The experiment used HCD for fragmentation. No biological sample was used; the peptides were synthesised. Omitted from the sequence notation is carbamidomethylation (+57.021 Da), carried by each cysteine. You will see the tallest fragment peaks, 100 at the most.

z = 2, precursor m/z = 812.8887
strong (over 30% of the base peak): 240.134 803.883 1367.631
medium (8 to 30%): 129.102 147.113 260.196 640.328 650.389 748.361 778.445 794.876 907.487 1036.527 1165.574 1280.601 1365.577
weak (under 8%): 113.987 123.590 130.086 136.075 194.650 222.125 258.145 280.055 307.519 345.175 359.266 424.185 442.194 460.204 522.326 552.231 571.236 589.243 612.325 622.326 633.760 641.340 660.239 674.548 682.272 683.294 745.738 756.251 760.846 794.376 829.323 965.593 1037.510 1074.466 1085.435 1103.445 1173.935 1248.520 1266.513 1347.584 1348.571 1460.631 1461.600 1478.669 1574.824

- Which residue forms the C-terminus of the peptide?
  It is lysine (K).

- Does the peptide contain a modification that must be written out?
  No.

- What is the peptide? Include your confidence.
  #1 EKSDEEEQQYVIK | 99%

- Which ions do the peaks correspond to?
  803.883 precursor-H2O(2+), 1367.631 y11, 240.134 b2-H2O, 260.196 y2, 129.102 y1-H2O, 1365.577 b11, 147.113 y1, 748.361 y12(2+), 1036.527 y8, 1280.601 y10, 1165.574 y9, 907.487 y7, 778.445 y6, 650.389 y5, 359.266 y3, 522.326 y4, 345.175 b3, 460.204 b4, 258.145 b2, 1103.445 b9, 683.294 b11(2+), 1348.571 b11-NH3, 1347.584 b11-H2O, 1085.435 b9-H2O, 633.760 b10(2+), 1266.513 b10, 552.231 b9(2+), 442.194 b4-H2O, 136.075 Imm-Y, 589.243 b5, 571.236 b5-H2O, 130.086 y1-NH3, 1478.669 b12, 829.323 b7-H2O

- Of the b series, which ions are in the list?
  b2, b3, b4, b5, b9, b10, b11 and b12.

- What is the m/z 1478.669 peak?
  You are looking at b12 at m/z 1478.669, which corresponds to the first 12 residues (EKSDEEEQQYVI), charge 1+.

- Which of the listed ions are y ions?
  y1, y2, y3, y4, y5, y6, y7, y8, y9, y10, y11 and y12.